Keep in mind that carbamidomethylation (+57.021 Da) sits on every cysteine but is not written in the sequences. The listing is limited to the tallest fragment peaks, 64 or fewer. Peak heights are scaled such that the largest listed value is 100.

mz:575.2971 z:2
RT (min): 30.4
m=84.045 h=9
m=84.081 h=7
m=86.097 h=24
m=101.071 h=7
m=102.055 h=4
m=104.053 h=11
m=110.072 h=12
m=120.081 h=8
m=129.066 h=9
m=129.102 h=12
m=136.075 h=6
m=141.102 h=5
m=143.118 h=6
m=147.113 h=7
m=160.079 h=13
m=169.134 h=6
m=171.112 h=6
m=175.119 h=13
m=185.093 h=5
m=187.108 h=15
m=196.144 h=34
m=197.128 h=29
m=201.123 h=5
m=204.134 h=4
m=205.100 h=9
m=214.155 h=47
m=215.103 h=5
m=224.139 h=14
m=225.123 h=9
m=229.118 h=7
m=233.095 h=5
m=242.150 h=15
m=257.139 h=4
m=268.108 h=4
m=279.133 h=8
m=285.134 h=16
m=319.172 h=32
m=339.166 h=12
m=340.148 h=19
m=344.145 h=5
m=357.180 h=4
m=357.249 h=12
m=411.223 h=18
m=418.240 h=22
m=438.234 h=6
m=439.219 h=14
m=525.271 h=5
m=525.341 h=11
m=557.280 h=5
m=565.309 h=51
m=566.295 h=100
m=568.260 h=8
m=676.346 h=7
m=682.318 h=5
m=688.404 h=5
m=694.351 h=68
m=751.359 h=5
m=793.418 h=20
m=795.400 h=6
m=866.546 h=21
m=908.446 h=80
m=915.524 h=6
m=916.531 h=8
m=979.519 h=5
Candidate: QIDVEFVGSR (99%)
Molecular formula: C50H80N14O17; Intensity explained: 66%; Backbone bonds with an ion: 7 of 9; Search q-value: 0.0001; Neutral mass: 1148.580 Da
Peaks accounted for: 84.045 = imm. E-H2O, 86.097 = imm. L/I, 101.071 = a(1), 102.055 = imm. E, 120.081 = imm. F, 175.119 = y(1), 187.108 = internal DV-CO, 201.123 = internal ID-CO, 214.155 = a(2), 215.103 = internal DV, 224.139 = b(2)-H2O, 225.123 = b(2)-NH3, 229.118 = internal ID, 242.150 = b(2), 319.172 = y(3), 339.166 = b(3)-H2O, 340.148 = b(3)-NH3, 344.145 = internal DVE, 357.180 = b(3), 418.240 = y(4), 438.234 = b(4)-H2O, 439.219 = b(4)-NH3, 565.309 = y(5), 566.295 = precursor-H2O 2+, 568.260 = b(5)-NH3, 676.346 = y(6)-H2O, 694.351 = y(6), 793.418 = y(7), 908.446 = y(8)
Looks chimeric with: MTGGLYPAPLK [z=2] - 147.113 = y(1), 233.095 = b(2), 357.249 = y(3), 525.341 = y(5), 688.404 = y(6), 915.524 = y(9)

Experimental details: This sample is of Nezara viridula origin. The sample: material: salivary glands; sex and stage: mature female; extract: soluble protein extract, trypsin digest. For digestion, trypsin was used. Spectrometer: Q Exactive Plus.